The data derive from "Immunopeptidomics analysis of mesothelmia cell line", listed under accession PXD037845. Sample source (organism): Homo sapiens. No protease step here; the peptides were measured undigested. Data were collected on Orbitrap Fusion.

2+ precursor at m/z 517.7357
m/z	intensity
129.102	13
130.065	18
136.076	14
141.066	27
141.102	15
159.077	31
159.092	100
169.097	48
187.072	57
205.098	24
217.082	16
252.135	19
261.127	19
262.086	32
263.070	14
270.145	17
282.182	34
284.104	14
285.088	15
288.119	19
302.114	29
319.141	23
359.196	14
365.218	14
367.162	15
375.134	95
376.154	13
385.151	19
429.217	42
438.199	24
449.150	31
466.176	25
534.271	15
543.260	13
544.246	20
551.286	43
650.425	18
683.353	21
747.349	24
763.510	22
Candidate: ADTPAIM[+15.9949]NW [0.99]
Modified residues: oxidation on M7
Elemental formula: C45H67N11O15S
Calculated mass: 1033.4539 Da
Matched intensity: 68%
Bond coverage: 5 of 8
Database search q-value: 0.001
Taxon: Homo sapiens
Order not shown by the fragments: A1-D2, P4-I6
What each peak is:
m/z 205.098: y1
m/z 319.141: y2
m/z 466.176: y3
m/z 747.349: y6
m/z 187.072: b2
m/z 288.119: b3
m/z 302.114: y2-NH3
m/z 449.150: y3-NH3
m/z 683.353: y6-CH4SO
m/z 367.162: b4-H2O
m/z 438.199: b5-H2O
m/z 551.286: b6-H2O
m/z 159.077: a2
m/z 141.102: internal PA-CO
m/z 169.097: internal PA
m/z 217.082: internal DT
m/z 252.135: internal TPA-H2O
m/z 261.127: internal IM[+15.9949]
m/z 262.086: internal M[+15.9949]N
m/z 270.145: internal TPA
m/z 282.182: internal PAI
m/z 429.217: internal PAIM[+15.9949]
m/z 543.260: internal PAIM[+15.9949]N
m/z 159.092: imm(W)